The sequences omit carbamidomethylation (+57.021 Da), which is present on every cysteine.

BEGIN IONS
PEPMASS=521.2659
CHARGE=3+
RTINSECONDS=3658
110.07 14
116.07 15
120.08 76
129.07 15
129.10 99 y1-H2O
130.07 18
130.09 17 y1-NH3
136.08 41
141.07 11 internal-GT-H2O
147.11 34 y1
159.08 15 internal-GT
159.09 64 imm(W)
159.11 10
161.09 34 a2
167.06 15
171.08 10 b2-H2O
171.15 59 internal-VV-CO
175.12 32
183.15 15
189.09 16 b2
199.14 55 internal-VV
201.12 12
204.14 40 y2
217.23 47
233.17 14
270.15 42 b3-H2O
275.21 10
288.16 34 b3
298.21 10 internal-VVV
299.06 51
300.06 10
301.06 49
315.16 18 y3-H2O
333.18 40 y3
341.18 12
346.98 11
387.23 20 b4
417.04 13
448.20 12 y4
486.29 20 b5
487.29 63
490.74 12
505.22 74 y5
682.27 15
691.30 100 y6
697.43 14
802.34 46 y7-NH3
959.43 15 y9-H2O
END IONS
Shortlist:
- TSVVVVGTQWGDEGK (prob. 99%)
PTMs: none
Formula: C68H108N18O24
Calculated monoisotopic mass: 1560.7784 Da
Precursor mass error: -1.6 ppm
Protein match: Adenylosuccinate synthetase (purA, Q8DW14)
Precursor neutral mass: 1560.776 Da

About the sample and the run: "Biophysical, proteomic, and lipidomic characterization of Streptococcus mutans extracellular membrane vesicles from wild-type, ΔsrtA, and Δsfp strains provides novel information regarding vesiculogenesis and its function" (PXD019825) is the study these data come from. The biological source of the sample is Streptococcus mutans serotype C. Streptococcus mutans wild type and deletion mutants of sortase A and the 4'-phosphopantetheinyl transferase Sfp were compared. These runs are the proteomes of cytoplasmic membrane preparations from each strain. The design tests how the gene deletions change the membrane proteome. Experimental condition: material: cytoplasmic membrane; medium: Terleckyj defined medium; genotype: sfp deletion. enzyme=trypsin. The mass spectrometer used for acquisition was Q Exactive HF.